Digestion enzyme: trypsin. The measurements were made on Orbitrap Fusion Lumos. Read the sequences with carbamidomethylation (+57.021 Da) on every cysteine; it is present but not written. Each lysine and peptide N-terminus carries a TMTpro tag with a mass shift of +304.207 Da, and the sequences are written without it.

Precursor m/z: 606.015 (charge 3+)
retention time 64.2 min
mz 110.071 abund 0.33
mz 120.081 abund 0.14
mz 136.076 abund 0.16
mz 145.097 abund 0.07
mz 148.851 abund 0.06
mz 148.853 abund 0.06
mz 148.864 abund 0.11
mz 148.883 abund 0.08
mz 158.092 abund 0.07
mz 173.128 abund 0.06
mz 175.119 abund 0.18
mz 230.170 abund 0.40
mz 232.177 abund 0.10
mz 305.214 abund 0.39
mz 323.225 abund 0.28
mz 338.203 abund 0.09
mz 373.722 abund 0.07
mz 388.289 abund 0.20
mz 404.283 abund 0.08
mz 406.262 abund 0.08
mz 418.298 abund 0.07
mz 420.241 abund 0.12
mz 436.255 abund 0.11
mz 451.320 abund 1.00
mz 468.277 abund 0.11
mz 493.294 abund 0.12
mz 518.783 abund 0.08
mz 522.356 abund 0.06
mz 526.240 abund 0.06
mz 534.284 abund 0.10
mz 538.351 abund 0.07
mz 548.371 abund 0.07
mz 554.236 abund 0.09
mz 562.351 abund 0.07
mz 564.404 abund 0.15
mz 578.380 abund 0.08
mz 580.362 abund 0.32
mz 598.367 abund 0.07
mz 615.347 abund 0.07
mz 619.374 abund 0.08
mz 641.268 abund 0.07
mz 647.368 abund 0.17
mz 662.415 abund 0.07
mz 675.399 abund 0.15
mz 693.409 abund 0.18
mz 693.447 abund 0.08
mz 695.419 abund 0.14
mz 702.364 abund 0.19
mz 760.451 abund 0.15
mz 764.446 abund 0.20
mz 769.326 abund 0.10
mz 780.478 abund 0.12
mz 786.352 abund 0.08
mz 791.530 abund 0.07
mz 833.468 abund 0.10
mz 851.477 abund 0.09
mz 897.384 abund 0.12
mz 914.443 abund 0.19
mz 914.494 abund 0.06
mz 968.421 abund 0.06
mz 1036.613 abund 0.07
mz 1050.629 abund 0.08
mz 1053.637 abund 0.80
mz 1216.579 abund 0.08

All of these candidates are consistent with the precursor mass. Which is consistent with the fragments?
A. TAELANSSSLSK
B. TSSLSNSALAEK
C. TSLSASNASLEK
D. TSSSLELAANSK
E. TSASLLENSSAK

C

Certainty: 99%
Explained peaks: 451.320 is y1 | 580.362 is y2 | 693.447 is y3 | 780.478 is y4 | 406.262 is b1 | 493.294 is b2 | 693.409 is b4 | 764.446 is b5 | 851.477 is b6 | 562.351 is y2-H2O | 675.399 is b4-H2O | 833.468 is b6-H2O | 578.380 is a3 | 305.214 is whole tag